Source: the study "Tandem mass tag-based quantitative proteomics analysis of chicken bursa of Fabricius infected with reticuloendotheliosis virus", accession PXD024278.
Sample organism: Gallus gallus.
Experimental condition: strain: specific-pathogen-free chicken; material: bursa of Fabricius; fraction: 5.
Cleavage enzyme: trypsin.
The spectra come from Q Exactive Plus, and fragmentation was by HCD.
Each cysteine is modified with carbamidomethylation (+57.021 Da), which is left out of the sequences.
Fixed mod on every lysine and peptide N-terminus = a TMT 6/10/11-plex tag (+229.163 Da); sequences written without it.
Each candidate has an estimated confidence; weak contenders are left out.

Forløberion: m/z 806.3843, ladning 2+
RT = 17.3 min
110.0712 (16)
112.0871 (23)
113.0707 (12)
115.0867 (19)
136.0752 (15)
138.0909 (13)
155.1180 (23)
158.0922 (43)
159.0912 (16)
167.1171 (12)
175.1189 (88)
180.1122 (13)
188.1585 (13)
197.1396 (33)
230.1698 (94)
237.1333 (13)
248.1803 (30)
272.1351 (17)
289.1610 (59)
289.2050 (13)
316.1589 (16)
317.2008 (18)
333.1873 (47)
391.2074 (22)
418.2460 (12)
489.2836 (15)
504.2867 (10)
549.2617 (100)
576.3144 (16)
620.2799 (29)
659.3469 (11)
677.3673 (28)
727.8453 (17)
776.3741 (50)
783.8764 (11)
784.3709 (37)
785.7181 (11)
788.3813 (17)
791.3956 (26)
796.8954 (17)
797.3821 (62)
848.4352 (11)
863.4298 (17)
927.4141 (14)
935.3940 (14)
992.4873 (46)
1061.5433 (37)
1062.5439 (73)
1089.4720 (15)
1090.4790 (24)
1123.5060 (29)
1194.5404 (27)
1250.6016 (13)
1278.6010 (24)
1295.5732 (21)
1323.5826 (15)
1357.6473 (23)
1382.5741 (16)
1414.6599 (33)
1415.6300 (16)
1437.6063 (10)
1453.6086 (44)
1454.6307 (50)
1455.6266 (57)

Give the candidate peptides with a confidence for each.
STASTWEMAEGGR
How sure: 99%
Other possibilities: none found

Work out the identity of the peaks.
112.0871 → R-NH3 immonium
158.0922 → y1-NH3
159.0912 → W immonium
175.1189 → y1
230.1698 → intact tag
272.1351 → y3-NH3
289.1610 → y3
289.2050 → a1
317.2008 → b1
418.2460 → b2
489.2836 → b3
576.3144 → b4
620.2799 → y6
659.3469 → b5-H2O
677.3673 → b5
797.3821 → prec-H2O 2+
863.4298 → b6
935.3940 → y8
992.4873 → b7
1123.5060 → y10
1194.5404 → y11
1295.5732 → y12
1323.5826 → b10

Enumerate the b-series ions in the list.
b1, b2, b3, b4, b5, b6, b7 and b10.

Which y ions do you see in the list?
y1, y3, y6, y8, y10, y11 and y12.